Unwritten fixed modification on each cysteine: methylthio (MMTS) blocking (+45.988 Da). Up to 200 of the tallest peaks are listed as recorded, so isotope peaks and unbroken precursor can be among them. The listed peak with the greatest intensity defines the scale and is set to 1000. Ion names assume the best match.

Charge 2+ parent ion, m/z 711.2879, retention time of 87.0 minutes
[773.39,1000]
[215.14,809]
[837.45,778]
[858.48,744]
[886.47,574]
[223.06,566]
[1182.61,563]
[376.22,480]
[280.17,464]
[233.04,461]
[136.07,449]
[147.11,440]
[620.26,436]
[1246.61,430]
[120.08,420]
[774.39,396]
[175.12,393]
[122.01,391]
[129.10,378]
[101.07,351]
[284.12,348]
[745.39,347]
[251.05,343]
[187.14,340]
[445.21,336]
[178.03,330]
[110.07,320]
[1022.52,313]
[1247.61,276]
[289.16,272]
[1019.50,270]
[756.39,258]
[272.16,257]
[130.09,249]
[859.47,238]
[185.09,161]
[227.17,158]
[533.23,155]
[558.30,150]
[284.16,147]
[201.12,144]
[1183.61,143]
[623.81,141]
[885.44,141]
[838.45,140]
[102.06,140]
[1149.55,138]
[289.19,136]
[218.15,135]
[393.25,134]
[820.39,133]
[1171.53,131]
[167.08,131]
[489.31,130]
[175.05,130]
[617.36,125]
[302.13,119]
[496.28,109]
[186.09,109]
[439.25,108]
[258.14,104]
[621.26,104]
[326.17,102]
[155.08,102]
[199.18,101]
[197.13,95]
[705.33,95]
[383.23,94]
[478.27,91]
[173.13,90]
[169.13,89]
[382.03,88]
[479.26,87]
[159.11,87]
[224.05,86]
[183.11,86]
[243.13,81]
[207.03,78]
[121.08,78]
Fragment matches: 147.11 y1 +K, 218.15 y2 +A, 289.19 y3 +A, 376.22 y4 +S, 489.31 y5 +L, 617.36 y6 +Q, 837.45 y8 +GY, 1022.52 y10 +GQ, 1171.53 y11 +C, 251.05 b2 +CT, 129.10 y1-H2O, 130.09 y1-NH3, 201.12 y2-NH3, 272.16 y3-NH3, 233.04 b2-H2O, 382.03 b3-H2O, 122.01 a1, 223.06 a2, 101.07 imm. Q, 136.07 imm. Y, 838.45 y8 iso1
Match: CTCGQGYQLSAAK
Conf.: very high
Modified residues: only the fixed ones | Mass error: +0.4 ppm | Cleavages seen: 9 of 12 | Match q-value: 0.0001

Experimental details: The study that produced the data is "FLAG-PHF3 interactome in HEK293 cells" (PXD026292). Species sampled: Homo sapiens. The sample: strain: HEK293T; material: cells (anti-FLAG immunoprecipitate); time: 48 h after transfection; extract: glycine eluate, trypsin digest. The proteins underwent trypsin digestion. Data were collected with HCD fragmentation on Q Exactive.